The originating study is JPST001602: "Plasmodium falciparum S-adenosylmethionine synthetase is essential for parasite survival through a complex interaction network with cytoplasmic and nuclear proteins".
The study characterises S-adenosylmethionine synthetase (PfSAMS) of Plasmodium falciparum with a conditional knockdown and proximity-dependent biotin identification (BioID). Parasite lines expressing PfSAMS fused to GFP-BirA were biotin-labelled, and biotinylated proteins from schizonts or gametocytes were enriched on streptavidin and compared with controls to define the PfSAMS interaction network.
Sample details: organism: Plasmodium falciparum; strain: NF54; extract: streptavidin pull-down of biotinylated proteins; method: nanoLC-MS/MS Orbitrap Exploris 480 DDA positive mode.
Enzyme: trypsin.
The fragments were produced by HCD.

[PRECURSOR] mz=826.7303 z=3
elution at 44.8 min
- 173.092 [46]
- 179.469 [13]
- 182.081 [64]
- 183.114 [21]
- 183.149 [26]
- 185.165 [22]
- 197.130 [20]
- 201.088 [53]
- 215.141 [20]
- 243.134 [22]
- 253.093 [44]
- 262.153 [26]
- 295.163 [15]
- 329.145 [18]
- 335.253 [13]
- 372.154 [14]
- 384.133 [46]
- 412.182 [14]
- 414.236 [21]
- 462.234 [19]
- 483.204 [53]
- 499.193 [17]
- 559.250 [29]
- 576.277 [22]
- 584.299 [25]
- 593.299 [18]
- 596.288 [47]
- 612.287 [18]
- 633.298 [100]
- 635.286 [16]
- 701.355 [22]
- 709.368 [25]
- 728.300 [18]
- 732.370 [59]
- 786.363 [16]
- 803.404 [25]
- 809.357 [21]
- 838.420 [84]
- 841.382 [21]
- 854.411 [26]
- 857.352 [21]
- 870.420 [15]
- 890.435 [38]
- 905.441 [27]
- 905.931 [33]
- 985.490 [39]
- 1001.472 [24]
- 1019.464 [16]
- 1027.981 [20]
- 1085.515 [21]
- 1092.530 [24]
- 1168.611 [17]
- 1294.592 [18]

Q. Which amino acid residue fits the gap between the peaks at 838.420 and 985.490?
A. The spacing comes out at 147.070. That corresponds to phenylalanine (F), residue mass 147.068.

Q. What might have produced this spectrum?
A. DHMVLLEFVTAAGITHGM[Oxidation]DELY (0.90) or DHMVLLEFVTAAGITH[Oxidation]GMDELY (0.10)
The peaks do not settle the modification site.

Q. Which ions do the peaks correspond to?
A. 182.081 y1 | 253.093 b2 | 295.163 y2 | 384.133 b3 | 483.204 b4 | 584.299 b10-H2O²⁺ | 593.299 b10²⁺ | 596.288 b5 | 709.368 b6 | 838.420 b7 | 985.490 b8 | 1027.981 b19²⁺ | 1092.530 b20²⁺

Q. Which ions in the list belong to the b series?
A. b2, b3, b4, b5, b6, b7, b8, b10, b19 and b20.